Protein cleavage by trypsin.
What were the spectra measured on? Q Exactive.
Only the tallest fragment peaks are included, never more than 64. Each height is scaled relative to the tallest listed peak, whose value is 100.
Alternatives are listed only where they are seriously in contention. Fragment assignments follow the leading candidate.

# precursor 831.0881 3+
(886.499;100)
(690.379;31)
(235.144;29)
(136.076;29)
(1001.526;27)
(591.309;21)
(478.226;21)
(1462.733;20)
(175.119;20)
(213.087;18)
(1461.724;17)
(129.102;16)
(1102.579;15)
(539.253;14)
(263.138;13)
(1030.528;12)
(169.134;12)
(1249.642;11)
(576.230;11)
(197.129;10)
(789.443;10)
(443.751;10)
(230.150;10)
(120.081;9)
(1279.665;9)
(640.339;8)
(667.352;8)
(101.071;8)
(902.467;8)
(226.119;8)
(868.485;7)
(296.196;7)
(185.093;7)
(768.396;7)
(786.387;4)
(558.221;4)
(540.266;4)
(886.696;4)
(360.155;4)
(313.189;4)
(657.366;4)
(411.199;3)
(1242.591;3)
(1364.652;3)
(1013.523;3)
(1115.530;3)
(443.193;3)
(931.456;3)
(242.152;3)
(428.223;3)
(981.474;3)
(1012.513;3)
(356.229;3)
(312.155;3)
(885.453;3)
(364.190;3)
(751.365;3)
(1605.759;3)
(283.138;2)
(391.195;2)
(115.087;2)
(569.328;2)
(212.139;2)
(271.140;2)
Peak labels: 175.119 [y1]; 391.195 [y3]; 478.226 [y4]; 591.309 [y5]; 690.379 [y6]; 789.443 [y7]; 886.499 [y8]; 443.751 [y8 2+]; 1001.526 [y9]; 1102.579 [y10]; 1249.642 [y11]; 1364.652 [y12]; 1461.724 [y13]; 263.138 [b2]; 364.190 [b3]; 902.467 [b8]; 1030.528 [b9]; 1242.591 [b11]; 1605.759 [b14]; 868.485 [y8-H2O]; 786.387 [y14-H2O 2+]; 885.453 [b8-NH3]; 1012.513 [b9-H2O]; 1013.523 [b9-NH3]; 235.144 [a2]; 169.134 [PV-CO internal]; 185.093 [PD-CO internal]; 197.129 [PV internal]; 212.139 [TK-H2O internal]; 213.087 [PD internal]; 226.119 [PQ internal]; 230.150 [TK internal]; 283.138 [PQG internal]; 296.196 [PVV internal]; 312.155 [DPV internal]; 360.155 [PDF internal]; 411.199 [PQGQ internal]; 576.230 [PDFTD internal]; 101.071 [imm Q]; 120.081 [imm F]; 136.076 [imm Y]; 1462.733 [y13 isotope]
Top candidate: VYTKPQGQQPDFTDPVVLSTDR
Conf.: near certain
Modifications: none | Molecular formula: C110H171N29O37 | Calculated monoisotopic mass: 2490.2391 Da | Measured neutral mass: 2490.242 Da | Order not shown by the fragments: V1-Y2, K4-Q8, T20-D21